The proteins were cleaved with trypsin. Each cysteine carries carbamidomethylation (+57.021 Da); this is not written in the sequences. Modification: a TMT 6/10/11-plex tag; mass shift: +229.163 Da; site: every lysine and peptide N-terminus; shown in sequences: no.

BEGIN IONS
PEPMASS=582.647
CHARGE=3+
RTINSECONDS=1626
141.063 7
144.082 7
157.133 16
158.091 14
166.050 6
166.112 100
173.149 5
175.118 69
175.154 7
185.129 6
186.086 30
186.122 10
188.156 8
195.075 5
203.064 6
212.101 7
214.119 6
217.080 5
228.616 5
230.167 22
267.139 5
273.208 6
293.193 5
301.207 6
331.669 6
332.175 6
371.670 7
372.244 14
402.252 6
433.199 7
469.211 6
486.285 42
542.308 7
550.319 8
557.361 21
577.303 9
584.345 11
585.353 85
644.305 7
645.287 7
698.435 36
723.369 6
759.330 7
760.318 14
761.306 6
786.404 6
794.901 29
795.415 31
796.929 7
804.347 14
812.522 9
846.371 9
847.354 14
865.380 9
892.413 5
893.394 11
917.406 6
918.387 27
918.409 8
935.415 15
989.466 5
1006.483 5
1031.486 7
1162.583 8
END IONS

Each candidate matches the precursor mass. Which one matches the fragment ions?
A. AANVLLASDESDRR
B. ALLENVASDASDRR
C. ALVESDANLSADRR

Option A: AANVLLASDESDRR.

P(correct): 99%
Identified fragments:
- 166.112: y_2^2
- 585.353: b_4
- 175.118: y_1
- 486.285: b_3
- 698.435: b_5
- 186.086: int AN
- 918.387: y_8-17
- 230.167: whole tag
- 557.361: a_4
- 157.133: int LA-28
- 935.415: y_8
- 158.091: y_1-17
- 847.354: y_7-17
- 760.318: y_6-17
- 372.244: b_2
- 186.122: int NV-28
- 846.371: y_7-18
- 759.330: y_6-18
- 644.305: y_5-18
- 1031.486: y_9-17
- 645.287: y_5-17
- 786.404: b_13^2
- 917.406: y_8-18
- 203.064: int SD
- 185.129: int LA
- 214.119: int NV
- 301.207: b_1
- 331.669: y_5^2
- 273.208: a_1
- 723.369: y_13^2
- 217.080: int ES
- 267.139: y_4^2